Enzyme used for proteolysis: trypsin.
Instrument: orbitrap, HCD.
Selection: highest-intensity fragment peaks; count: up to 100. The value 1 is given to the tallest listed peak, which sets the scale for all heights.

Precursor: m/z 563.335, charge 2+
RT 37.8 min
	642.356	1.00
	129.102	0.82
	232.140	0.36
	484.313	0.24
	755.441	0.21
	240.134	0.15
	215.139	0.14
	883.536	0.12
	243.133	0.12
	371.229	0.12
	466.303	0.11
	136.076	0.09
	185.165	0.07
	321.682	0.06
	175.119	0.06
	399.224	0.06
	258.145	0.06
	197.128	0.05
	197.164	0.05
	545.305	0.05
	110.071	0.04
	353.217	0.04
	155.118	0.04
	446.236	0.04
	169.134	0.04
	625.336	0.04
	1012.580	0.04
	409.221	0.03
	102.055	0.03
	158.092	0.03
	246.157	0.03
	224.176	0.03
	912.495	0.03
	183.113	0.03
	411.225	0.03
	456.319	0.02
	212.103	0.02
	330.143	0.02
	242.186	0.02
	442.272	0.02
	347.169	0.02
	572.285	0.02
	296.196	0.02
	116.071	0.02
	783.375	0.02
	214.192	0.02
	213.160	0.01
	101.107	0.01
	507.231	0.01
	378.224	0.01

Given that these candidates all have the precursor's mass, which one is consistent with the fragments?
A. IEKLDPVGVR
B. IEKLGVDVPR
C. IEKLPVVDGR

Option C. Matching b and y ions: 11 for A, 11 for B and 15 for C.

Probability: 99%
Fragment matches: 175.12 (y1); 232.14 (y2); 347.17 (y3); 446.24 (y4); 545.31 (y5); 642.36 (y6); 321.68 (y6++); 755.44 (y7); 378.22 (y7++); 883.54 (y8); 442.27 (y8++); 1012.58 (y9); 243.13 (b2); 371.23 (b3); 484.31 (b4); 158.09 (y1-NH3); 330.14 (y3-NH3); 625.34 (y6-NH3); 353.22 (b3-H2O); 466.30 (b4-H2O); 215.14 (a2); 456.32 (a4); 169.13 (PV-CO internal); 197.13 (PV internal); 214.19 (KL-CO internal); 240.13 (EK-H2O internal); 242.19 (KL internal); 258.15 (EK internal); 296.20 (PVV internal); 411.23 (PVVD internal); 101.11 (immonium K); 102.06 (immonium E)